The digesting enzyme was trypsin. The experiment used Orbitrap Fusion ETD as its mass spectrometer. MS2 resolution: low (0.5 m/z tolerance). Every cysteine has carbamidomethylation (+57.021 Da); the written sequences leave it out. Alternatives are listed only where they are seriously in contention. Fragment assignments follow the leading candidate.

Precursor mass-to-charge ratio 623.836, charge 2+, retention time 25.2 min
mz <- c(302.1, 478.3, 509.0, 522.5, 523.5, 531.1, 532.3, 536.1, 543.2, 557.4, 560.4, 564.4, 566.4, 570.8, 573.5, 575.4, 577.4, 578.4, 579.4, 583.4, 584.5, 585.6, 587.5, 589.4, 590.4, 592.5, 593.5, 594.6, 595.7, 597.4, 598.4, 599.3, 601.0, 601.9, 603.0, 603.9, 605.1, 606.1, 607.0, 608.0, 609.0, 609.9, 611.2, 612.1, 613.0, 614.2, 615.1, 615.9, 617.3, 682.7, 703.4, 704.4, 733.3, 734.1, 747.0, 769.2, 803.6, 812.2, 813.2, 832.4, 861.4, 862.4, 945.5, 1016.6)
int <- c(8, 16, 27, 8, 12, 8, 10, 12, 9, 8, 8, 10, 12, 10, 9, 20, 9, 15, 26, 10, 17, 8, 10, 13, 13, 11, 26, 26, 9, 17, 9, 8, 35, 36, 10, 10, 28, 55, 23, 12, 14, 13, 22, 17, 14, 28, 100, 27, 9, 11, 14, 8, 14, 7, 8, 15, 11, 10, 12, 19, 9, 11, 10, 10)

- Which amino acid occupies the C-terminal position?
  Lysine, K.

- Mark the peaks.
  {"b3": 302.1, "y9(2+)": 509.0, "y10(2+)": 573.5, "parent-H2O(2+)": 615.1, "y6": 703.4, "y6 13C": 704.4, "y7": 832.4, "y8": 945.5, "y9": 1016.6}

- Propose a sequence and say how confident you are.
  TEALEALRSEK
Posterior probability: 99%